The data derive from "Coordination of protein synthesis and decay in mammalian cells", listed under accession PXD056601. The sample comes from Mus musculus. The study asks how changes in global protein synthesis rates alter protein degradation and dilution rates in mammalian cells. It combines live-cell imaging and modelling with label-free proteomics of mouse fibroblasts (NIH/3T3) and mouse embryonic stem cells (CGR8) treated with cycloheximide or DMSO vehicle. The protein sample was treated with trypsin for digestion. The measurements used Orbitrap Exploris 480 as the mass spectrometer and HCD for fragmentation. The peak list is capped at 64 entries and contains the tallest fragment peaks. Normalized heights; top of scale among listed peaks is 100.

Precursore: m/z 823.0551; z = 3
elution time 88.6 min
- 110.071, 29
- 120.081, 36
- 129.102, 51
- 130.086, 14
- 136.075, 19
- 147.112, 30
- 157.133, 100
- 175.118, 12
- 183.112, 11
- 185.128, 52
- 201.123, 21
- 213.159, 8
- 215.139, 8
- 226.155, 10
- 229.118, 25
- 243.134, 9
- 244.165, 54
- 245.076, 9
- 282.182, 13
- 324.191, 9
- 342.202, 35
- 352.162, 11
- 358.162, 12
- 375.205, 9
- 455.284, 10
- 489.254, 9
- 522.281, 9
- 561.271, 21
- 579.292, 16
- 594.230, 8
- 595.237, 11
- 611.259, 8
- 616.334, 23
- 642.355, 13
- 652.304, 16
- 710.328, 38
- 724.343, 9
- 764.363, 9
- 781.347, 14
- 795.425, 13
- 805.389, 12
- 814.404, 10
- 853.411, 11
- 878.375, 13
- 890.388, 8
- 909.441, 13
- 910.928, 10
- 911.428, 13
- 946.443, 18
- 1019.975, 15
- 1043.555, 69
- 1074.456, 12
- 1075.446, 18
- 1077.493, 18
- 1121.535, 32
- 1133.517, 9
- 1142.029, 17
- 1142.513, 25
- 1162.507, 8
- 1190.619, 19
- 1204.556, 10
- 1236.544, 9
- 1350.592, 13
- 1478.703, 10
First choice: ALEDFADNIKNDPDKEYNMPK
Confidence in the match: almost certain, 99%
PTMs: none | Molecular formula: C107H163N27O38S | Monoisotopic mass: 2466.1373 Da | Matched intensity: 55% | Backbone bonds with an ion: 17 of 20 | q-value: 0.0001 | Neutral mass: 2466.143 Da | Residues the ladder does not order: A1-L2, N8-I9, P13-D14
Explained peaks:
120.081,imm(F)
129.102,y1-H2O
130.086,y1-NH3
136.075,imm(Y)
147.112,y1
157.133,a2
185.128,b2
215.139,internal-LE-CO
226.155,y2-H2O
243.134,internal-LE
244.165,y2
245.076,internal-ED
358.162,internal-LED
375.205,y3
489.254,y4
561.271,y9++
652.304,y5
781.347,y6
853.411,y14++
909.441,y7
910.928,y15++
911.428,y15++ 13C
946.443,y16++
1019.975,y17++
1077.493,y18++
1121.535,y9
1133.517,y19-NH3++
1142.029,y19++
1236.544,y10
1350.592,y11
1478.703,y12